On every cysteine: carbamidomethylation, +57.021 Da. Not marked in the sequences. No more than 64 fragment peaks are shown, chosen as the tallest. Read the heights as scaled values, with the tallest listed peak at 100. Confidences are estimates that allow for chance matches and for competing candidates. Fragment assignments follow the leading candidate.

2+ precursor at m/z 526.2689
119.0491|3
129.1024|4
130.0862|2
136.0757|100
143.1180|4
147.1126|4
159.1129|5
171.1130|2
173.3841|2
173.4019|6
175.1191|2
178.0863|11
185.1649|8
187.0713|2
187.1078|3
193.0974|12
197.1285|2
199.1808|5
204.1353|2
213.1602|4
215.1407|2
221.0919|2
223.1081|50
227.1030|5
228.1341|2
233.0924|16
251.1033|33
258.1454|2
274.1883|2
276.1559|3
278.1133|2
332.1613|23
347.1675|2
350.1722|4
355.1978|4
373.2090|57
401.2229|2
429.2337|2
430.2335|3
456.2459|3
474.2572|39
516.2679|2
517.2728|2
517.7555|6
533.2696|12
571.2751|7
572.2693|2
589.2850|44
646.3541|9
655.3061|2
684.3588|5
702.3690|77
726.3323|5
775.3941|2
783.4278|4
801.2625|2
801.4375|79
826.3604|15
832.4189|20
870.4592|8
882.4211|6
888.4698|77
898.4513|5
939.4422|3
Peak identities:
ion	m/z
immonium Y	136.0757
y7	801.4375
y8	888.4698
y6	702.3690
y3	373.2090
a2	223.1081
y5	589.2850
y4	474.2572
b2	251.1033
b3-H2O	332.1613
b2-H2O	233.0924
y8-H2O	870.4592
int VI-CO	185.1649
y5-H2O	571.2751
parent-NH3^2	517.7555
int PE	227.1030
y6-H2O	684.3588
int SV-CO	159.1129
y1	147.1126
y7-H2O	783.4278
b3	350.1722
y1-H2O	129.1024
int VI	213.1602
y3-H2O	355.1978
int SV	187.1078
y2	276.1559
y4-H2O	456.2459
y2-H2O	258.1454
y7^2	401.2229
int VIDT	429.2337
y1-NH3	130.0862
Likeliest peptide: YSVIDTPEK (prob. 0.99)
Modifications: none | Calculated monoisotopic mass: 1050.5233 Da | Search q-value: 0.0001 | Order taken from the database: none
Another precursor seems to contribute: GYGEISVGDR [z=2] - y1 175.1191, b2 221.0919, b3 278.1133, y3 347.1675, y5 533.2696, y6 646.3541, y7 775.3941, y8 832.4189

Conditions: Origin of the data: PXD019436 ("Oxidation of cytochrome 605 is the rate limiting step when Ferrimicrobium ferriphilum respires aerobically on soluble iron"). The sample was sourced from Ferrimicrobium acidiphilum DSM 19497. Experimental condition: run type: fraction series; strain: DSM 19497; material: cells; fraction: basic reverse phase fraction 04. Digestion: trypsin. Fragmentation by HCD; spectra measured on Orbitrap Fusion.